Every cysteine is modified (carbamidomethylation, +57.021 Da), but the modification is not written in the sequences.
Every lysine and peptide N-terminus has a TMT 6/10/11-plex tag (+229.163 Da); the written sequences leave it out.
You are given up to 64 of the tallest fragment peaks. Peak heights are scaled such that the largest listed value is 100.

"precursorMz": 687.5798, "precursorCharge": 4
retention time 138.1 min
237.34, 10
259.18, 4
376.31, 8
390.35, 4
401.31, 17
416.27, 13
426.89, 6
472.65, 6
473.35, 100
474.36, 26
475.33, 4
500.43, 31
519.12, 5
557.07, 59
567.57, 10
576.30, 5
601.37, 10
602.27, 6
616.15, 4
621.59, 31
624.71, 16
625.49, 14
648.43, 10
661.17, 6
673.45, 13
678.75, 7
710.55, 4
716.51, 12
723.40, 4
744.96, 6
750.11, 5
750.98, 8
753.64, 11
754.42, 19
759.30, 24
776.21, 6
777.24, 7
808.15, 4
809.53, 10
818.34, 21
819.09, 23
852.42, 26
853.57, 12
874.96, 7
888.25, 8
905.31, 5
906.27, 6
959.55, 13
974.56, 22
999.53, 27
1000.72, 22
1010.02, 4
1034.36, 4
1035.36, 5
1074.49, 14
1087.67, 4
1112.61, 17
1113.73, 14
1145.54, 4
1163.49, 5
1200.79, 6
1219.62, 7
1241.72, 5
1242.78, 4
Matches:
- QAFFEFIEEEDCDQEQPK (99%)
Modifications: only the fixed ones
Monoisotopic mass: 2746.2838 Da
Precursor error: +2.3 ppm
Share of listed intensity explained: 57%
Backbone bonds with an ion: 11 of 17
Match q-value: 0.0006
Source protein: Plant auxin-responsive GH3 (PAPYR_1798, A0ABQ8UVT7)
Position in protein: 377-394
Peptide ends: one end was not made by the enzyme
Order not shown by the fragments: Q1-F3, C12-E15
Fragment assignments:
237.34 y2^2
376.31 y1
401.31 a2
473.35 y2
474.36 y2 iso1
500.43 b6^2
557.07 b7^2
567.57 y7^2
576.30 b3
601.37 y3
621.59 b8^2
624.71 y8^2
723.40 b4
808.15 b11^2
809.53 y11-H2O^2
818.34 y11^2
852.42 b5
853.57 b5 iso1
874.96 y12^2
999.53 b6
1112.61 b7
1113.73 b7 iso1
1241.72 b8
1242.78 b8 iso1

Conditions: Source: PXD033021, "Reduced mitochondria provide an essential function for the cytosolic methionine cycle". Taxonomy: Paratrimastix pyriformis. Recorded for this sample: material: cells; tmt channels: differential centrifugation subcellular fractions (LOPIT). The digestion used trypsin. Fragmentation: CID; instrument: Orbitrap Fusion. MS2 resolution: low (0.5 m/z tolerance).